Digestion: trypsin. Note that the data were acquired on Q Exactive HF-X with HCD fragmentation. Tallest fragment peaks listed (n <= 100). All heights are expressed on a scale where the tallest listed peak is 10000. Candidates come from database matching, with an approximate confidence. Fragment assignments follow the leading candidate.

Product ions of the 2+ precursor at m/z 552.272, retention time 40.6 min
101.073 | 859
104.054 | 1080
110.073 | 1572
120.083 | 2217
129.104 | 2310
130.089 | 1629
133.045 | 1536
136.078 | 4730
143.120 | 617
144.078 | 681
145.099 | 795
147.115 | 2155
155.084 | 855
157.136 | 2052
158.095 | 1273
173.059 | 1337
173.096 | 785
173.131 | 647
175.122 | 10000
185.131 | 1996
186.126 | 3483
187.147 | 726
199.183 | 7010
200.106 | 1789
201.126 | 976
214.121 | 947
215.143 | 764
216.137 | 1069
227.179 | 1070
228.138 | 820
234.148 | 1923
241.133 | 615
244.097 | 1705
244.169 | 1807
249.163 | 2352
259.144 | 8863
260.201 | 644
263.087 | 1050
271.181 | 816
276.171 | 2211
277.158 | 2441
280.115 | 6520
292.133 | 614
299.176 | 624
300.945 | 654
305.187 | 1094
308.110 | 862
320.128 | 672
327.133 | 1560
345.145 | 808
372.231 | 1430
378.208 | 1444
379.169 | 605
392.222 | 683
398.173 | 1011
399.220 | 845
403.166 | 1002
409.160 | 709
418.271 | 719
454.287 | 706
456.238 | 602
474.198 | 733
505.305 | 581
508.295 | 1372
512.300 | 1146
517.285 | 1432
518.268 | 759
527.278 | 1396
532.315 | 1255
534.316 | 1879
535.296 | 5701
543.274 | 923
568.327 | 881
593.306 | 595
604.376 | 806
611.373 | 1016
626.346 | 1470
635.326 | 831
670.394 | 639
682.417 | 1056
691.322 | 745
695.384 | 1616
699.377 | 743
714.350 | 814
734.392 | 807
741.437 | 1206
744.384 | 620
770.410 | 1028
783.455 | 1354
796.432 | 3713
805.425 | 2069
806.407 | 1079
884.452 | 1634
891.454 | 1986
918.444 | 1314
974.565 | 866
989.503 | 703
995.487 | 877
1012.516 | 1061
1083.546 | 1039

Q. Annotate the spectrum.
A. a2 = 280.12 | immonium Y = 136.08 | y7 = 796.43 | y1-H2O = 129.10 | immonium F = 120.08 | y1 = 147.12 | y2 = 234.15 | y1-NH3 = 130.09 | y6 = 695.38 | a1 = 133.05 | y5 = 532.32 | y3 = 305.19 | y2-H2O = 216.14 | y4-NH3++ = 201.13 | b2 = 308.11 | y4 = 418.27 | b3 = 409.16 | NLA internal = 299.18 | TYN internal = 379.17

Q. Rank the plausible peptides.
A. C[Carbamidomethyl]FTYNLASK
Reliability: very strong, 99%

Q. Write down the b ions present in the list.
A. b2 and b3.

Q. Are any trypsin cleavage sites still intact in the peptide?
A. No missed cleavages.